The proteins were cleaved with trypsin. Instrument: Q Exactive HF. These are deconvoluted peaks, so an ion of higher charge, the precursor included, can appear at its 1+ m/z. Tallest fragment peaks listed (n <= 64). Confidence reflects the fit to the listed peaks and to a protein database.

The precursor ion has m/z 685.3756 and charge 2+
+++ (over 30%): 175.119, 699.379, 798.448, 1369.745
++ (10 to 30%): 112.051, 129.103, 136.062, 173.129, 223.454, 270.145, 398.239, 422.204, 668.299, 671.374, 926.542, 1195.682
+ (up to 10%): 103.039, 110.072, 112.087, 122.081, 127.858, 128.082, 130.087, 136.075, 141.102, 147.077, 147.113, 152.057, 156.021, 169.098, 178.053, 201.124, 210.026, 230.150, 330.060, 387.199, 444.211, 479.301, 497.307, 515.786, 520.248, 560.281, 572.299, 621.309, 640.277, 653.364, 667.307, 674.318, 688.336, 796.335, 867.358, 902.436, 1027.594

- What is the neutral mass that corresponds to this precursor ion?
  Subtract 1.00728 from the m/z and multiply the result by 2: 1368.737 Da.

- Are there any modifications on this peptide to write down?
  Nope.

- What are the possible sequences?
  SSPATKVPSKPDR 0.99

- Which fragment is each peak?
  175.12: y(1), 387.20: y(3), 699.38: y(6), 798.45: y(7), 926.54: y(8), 1027.59: y(9), 1195.68: y(11), 444.21: b(5), 572.30: b(6), 671.37: b(7), 653.36: b(7)-H2O, 147.08: a(2), 1369.75: p, 141.10: internal-PA-CO, 169.10: internal-PA, 230.15: internal-TK, 270.15: internal-PAT, 398.24: internal-PATK, 497.31: internal-PATKV, 112.09: immonium R-NH3

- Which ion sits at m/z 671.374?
  mz=671.374; ion=b(7); description=the first 7 residues (SSPATKV), charge 1+

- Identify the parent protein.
  FACT complex subunit SPT16 (SPT16, P32558, Saccharomyces cerevisiae), residues 459 to 471.

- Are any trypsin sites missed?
  1 missed, following K6.

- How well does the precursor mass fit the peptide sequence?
  Calculated m/z 685.3753 implies an error of +0.4 ppm.